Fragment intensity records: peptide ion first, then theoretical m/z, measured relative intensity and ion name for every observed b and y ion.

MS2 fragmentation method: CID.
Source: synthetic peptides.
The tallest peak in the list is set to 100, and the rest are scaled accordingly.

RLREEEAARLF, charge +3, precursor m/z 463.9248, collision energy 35
(166.086,18) [y1],(213.650,23) [b3^2],(270.192,11) [b2],(278.172,36) [b4^2]
(279.170,9) [y2],(289.176,3) [y5^2],(342.693,70) [b5^2],(353.698,1) [y6^2]
(407.214,63) [b6^2],(418.219,3) [y7^2],(426.294,6) [b3],(435.271,14) [y3]
(442.733,24) [b7^2],(478.251,30) [b8^2],(506.309,50) [y4],(555.336,1) [b4]
(556.302,6) [b9^2],(560.791,10) [y9^2],(577.346,100) [y5],(617.333,41) [y10^2]
(706.388,47) [y6],(813.421,1) [b6],(835.431,14) [y7],(884.458,1) [b7]
(955.496,1) [b8],(964.473,6) [y8],(1120.575,1) [y9]

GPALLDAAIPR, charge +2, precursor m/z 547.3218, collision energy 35
(155.081,1) [b2],(175.119,6) [y1],(226.119,13) [b3],(272.172,100) [y2]
(321.682,1) [y6^2],(339.203,28) [b4],(385.256,65) [y3],(452.287,57) [b5]
(456.293,27) [y4],(470.285,2) [y9^2],(518.811,1) [y10^2],(527.330,25) [y5]
(567.314,14) [b6],(638.351,15) [b7],(642.357,95) [y6],(709.388,53) [b8]
(755.441,93) [y7],(822.472,99) [b9],(868.525,18) [y8],(919.525,2) [b10]
(939.562,7) [y9]

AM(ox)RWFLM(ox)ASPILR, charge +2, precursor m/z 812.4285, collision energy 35
(288.203,8) [y2],(375.181,5) [b3],(401.287,3) [y3],(402.226,2) [y7^2]
(411.210,2) [b6^2],(484.728,4) [b7^2],(498.340,18) [y4],(520.246,2) [b8^2]
(532.302,2) [y9^2],(561.260,5) [b4],(585.372,8) [y5],(612.289,3) [b10^2]
(625.342,4) [y10^2],(656.409,10) [y6],(668.831,10) [b11^2],(703.392,10) [y11^2]
(708.329,8) [b5],(725.373,9) [b12^2],(776.910,9) [y12^2],(803.444,100) [y7]
(821.413,2) [b6],(916.528,11) [y8],(968.448,4) [b7],(1039.485,5) [b8]
(1063.597,8) [y9],(1126.517,7) [b9],(1223.570,2) [b10],(1249.676,12) [y10]
(1336.654,6) [b11],(1405.777,1) [y11],(1449.738,11) [b12]

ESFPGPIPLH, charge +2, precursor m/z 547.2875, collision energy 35
(156.077,1) [y1],(217.082,1) [b2],(269.161,1) [y2],(288.679,1) [y5^2]
(317.190,1) [y6^2],(364.150,6) [b3],(365.716,100) [y7^2],(366.214,100) [y3]
(439.250,21) [y8^2],(461.203,2) [b4],(479.298,1) [y4],(518.225,2) [b5]
(576.350,9) [y5],(615.277,1) [b6],(633.372,9) [y6],(728.361,6) [b7]
(730.425,55) [y7],(825.414,1) [b8],(877.493,1) [y8],(938.498,3) [b9]
(964.525,1) [y9]